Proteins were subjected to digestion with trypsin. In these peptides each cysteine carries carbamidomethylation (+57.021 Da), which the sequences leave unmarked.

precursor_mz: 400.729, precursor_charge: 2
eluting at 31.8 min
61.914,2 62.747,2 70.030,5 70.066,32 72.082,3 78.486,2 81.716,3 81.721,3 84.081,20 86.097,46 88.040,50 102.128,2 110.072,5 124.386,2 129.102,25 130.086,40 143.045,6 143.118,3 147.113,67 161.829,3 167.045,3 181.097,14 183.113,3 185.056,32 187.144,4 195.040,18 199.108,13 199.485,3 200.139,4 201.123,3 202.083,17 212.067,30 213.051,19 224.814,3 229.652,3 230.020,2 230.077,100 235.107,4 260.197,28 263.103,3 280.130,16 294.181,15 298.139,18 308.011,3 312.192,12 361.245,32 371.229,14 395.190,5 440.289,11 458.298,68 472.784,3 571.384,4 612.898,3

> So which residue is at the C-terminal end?
Lysine (K).

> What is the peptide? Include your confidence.
DNLPTIK
Posterior probability: 99%

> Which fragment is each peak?
230.077: b2
458.298: y4
147.113: y1
88.040: a1
86.097: imm L/I
130.086: y1-NH3
70.066: imm P
361.245: y3
212.067: b2-H2O
260.197: y2
129.102: y1-H2O
84.081: imm K-NH3
213.051: b2-NH3
202.083: a2
294.181: internal LPT-H2O
181.097: internal PT-H2O
199.108: internal PT
312.192: internal LPT
440.289: y4-H2O
571.384: y5
229.652: y4 2+

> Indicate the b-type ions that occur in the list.
b2.

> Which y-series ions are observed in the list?
y1, y2, y3, y4 and y5.